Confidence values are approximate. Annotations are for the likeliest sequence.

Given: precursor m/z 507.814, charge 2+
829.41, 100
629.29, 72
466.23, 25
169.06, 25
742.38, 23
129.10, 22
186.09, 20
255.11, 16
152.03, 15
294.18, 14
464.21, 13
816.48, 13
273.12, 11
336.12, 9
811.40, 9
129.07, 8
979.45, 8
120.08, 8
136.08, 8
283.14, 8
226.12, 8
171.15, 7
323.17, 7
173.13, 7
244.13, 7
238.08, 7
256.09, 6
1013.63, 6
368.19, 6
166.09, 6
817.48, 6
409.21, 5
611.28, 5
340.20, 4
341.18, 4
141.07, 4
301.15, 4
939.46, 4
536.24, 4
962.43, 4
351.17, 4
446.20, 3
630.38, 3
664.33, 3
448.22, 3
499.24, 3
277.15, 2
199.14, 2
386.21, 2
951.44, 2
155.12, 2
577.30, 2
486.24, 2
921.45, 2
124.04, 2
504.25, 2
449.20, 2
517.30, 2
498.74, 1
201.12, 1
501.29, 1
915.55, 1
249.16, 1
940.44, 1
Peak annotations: 129.10 (y1-H2O), 171.15 (a2), 199.14 (b2), 386.21 (y3-H2O), 517.30 (y4), 630.38 (y5), 816.48 (y7), 915.55 (y8)
Candidate peptides:
1. VVSVILEQK (good, 90%)
Mods: none; Formula: C46H83N11O14; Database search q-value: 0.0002; Organism: Homo sapiens; Precursor neutral mass: 1013.613 Da; Residues the ladder does not order: S3-V4, L6-K9
Probable co-eluting peptide: GQSIYGDKF [z=2] - 166.09 (y1), 186.09 (b2), 273.12 (b3), 294.18 (y2), 409.21 (y3), 466.23 (y4), 629.29 (y5), 742.38 (y6), 829.41 (y7)

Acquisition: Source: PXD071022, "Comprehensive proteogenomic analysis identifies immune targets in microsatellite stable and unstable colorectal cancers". Species of origin: Homo sapiens. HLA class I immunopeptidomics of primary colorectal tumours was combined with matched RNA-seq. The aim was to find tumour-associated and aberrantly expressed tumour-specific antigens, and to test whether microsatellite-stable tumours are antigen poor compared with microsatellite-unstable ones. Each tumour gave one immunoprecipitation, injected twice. Experimental condition: material: primary tumor tissue (colon); clinical group: gastrointestinal stromal tumor; extract: HLA class I peptides (W6/32 immunoprecipitation). Which protease was used? None; the peptides were measured undigested. Mass spectrometer: Orbitrap Ascend.